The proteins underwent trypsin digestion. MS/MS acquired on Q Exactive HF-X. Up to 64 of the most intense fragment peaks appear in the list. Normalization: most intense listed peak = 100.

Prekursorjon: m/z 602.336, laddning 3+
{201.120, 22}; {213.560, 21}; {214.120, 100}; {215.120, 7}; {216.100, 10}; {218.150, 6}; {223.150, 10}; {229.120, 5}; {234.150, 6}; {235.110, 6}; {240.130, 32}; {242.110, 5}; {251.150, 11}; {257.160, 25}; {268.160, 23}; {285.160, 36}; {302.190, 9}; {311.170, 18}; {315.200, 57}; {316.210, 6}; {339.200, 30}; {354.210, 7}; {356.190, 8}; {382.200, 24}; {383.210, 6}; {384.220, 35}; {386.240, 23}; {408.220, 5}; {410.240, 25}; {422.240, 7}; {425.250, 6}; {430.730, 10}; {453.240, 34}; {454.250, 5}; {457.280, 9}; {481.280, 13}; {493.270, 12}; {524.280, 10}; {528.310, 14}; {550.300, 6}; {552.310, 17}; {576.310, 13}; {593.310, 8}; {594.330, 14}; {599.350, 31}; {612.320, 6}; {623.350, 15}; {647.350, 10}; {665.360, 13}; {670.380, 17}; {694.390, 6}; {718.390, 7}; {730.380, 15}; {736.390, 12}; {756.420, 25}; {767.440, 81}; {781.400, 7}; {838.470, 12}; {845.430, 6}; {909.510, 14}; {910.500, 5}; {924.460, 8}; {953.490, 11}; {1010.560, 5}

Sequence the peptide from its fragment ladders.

The precursor sits at m/z 602.336 with charge 3+, so the neutral mass is 1803.986 Da.

y series (read from the C-terminus; start 19.018, water plus a proton):
y2 218.150: +199.132 = possibly A + K
y3 315.200: +97.050 = P
y4 386.240: +71.040 = A
y5 457.280: +71.040 = A
y6 528.310: +71.030 = A
y7 599.350: +71.040 = A
y8 670.380: +71.030 = A
y9 767.440: +97.060 = P
y10 838.470: +71.030 = A
y11 909.510: +71.040 = A
y12 1010.560: +101.050 = T
From: last y ion; to: whole peptide (MH+); difference: 794.43 = a gap, not read here

b series read N-terminus first; origin at a proton (1.007):
b? 214.120: +213.113 = possibly G + R, or N + V
b? 285.160: +71.040 = A
b? 481.280: +196.120 = possibly P + V
b? 552.310: +71.030 = A
b? 623.350: +71.040 = A
b? 694.390: +71.040 = A

The complement of y 1010.560 lies 101.05 from b 694.390: T

What the steps support is [gap 213.113]A[gap 196.120]AAATTAAPAAAAAP[gap 199.132]; they leave the rest open.

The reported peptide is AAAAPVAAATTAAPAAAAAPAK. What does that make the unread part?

213.113 = AAA (calculated 213.111)
196.120 = PV (calculated 196.121)
199.132 = AK (calculated 199.132)
Total: 1803.984 Da calculated, 1803.986 Da from the precursor.

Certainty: high
Marked peaks:
201.120: y2-NH3
214.120: b3
218.150: y2
257.160: a4
285.160: b4
311.170: int(AAAP)
315.200: y3
339.200: int(AAPV)
384.220: y9^2
386.240: y4
410.240: int(PVAAA)
457.280: y5
481.280: b6
528.310: y6
552.310: b7
599.350: y7
623.350: b8
670.380: y8
694.390: b9
767.440: y9
838.470: y10
909.510: y11
1010.560: y12